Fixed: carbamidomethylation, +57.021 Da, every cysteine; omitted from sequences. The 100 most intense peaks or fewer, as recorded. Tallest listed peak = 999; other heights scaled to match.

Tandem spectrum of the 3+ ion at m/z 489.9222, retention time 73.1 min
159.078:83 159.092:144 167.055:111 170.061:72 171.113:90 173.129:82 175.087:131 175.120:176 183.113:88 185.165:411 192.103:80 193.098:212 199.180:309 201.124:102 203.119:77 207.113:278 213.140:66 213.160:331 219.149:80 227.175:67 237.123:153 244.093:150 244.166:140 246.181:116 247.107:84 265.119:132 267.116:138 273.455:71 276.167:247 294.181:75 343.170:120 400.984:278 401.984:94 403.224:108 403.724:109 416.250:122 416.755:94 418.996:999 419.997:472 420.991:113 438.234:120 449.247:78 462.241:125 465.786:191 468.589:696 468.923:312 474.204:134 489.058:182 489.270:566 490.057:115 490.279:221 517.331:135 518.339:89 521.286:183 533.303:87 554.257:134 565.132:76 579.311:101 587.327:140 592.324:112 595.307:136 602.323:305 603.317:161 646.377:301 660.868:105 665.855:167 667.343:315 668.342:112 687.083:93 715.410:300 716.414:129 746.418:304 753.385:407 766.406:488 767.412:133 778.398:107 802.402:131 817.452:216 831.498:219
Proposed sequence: M[Oxidation]FNEVGKETGLVK (90%)
PTMs: oxidation on M1
Formula: C64H106N16O21S
Monoisotopic mass: 1466.7439 Da
Intensity explained: 17%
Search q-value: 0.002
Source protein: Succinyl-CoA ligase alpha subunit (sucD1, O67729)
Location: 308-320
Taxon: Aquifex aeolicus
Neutral mass: 1466.745 Da
Interpreted peaks: 246.181 = y2 +VK, 517.331 = y5 +TGL, 646.377 = y6 +E, 831.498 = y8 +GK, 416.250 = y8++, 465.786 = y9++ +V, 587.327 = y11++ +NE, 660.868 = y12++ +F, 267.116 = a2, 468.589 = p-CH4SO+++, 416.755 = y8++ isotope, 468.923 = p-CH4SO+++ isotope

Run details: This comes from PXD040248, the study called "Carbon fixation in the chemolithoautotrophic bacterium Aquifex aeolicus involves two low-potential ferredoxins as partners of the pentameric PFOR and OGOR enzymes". The biological material was derived from Aquifex aeolicus. Sample details: strain: VF5; material: cells; medium: SME mineral medium with H2/CO2 and thiosulfate; time: late exponential phase; extract: soluble fraction. Enzyme: trypsin. The spectra come from Q Exactive, and fragmentation was by HCD.